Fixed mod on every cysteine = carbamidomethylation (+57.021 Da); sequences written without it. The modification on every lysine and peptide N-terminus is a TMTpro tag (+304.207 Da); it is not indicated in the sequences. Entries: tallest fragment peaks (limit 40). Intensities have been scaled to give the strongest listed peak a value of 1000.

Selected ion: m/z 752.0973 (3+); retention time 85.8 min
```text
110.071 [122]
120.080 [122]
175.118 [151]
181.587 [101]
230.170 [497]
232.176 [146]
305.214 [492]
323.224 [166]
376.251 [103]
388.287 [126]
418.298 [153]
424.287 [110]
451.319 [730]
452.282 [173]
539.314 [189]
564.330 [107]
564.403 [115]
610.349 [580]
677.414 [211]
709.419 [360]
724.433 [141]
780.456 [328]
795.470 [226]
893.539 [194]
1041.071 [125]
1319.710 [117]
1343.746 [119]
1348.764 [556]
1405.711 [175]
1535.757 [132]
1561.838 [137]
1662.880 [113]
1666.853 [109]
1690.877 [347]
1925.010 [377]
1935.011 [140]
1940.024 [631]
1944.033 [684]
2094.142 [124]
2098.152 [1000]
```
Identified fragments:
y1	451.319
y2	564.403
b1	376.251
b3	564.330
b4	677.414
b9	1319.710
b11	1561.838
b12	1690.877
a12	1662.880
whole tag	305.214
Best candidate: ASTLLRDEELEEIK
Reliability: very strong, 99%
Mods: only the fixed ones | Theoretical neutral mass: 2253.2713 Da | Error: -0.6 ppm | Backbone bonds with an ion: 7 of 13 | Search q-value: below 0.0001 | Measured neutral mass: 2253.270 Da | Stretches of unproven order: S2-T3, L5-E9, L10-E11
Probable second peptide in the scan: FSAVALCK, 2+, precursor 752.45. Ions: b2 539.314, b3 610.349, b4 709.419, y3 724.433, b5 780.456, y4 795.470, b6 893.539

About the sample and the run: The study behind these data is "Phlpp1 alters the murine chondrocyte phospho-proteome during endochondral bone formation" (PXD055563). Species sampled: Mus musculus. Sample details: material: chondrocytes; extract: total protein (unenriched); fraction: 09. Protein cleavage by trypsin. The spectra were recorded on Orbitrap Fusion Lumos.